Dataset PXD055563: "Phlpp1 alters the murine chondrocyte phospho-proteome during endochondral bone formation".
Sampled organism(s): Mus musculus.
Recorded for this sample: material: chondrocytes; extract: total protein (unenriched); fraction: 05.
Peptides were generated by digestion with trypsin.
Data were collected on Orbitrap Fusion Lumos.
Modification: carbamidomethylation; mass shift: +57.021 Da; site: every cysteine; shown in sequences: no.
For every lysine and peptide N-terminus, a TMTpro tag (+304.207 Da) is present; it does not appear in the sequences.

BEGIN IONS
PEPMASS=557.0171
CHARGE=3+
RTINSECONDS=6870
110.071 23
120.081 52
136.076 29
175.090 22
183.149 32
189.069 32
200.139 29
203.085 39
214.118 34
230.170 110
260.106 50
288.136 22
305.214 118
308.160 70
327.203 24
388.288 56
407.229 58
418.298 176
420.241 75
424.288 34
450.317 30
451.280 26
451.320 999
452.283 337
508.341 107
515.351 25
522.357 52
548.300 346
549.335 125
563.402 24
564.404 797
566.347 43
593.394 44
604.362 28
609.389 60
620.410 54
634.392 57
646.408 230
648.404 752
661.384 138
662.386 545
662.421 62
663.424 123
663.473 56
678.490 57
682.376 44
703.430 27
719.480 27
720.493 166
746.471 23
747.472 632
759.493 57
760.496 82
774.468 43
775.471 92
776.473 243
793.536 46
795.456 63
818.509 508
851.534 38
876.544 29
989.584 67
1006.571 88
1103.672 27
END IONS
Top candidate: FPVVAMGVLK
Confidence: 0.99
Bonds covered: 9 of 9 | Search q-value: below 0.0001 | Taxon: Mus musculus | Measured neutral mass: 1668.029 Da
Peak annotations: 120.08: imm(F), 175.09: AM-CO internal, 189.07: MG internal, 203.09: AM internal, 260.11: AMG internal, 288.14: MGV internal, 305.21: whole tag, 424.29: a1, 451.32: y1, 452.28: b1, 549.34: b2, 564.40: y2, 609.39: y9^2+, 620.41: a3, 648.40: b3, 663.47: y3, 719.48: a4, 720.49: y4, 747.47: b4, 818.51: b5, 851.53: y5, 1006.57: b7, 1103.67: y8-NH3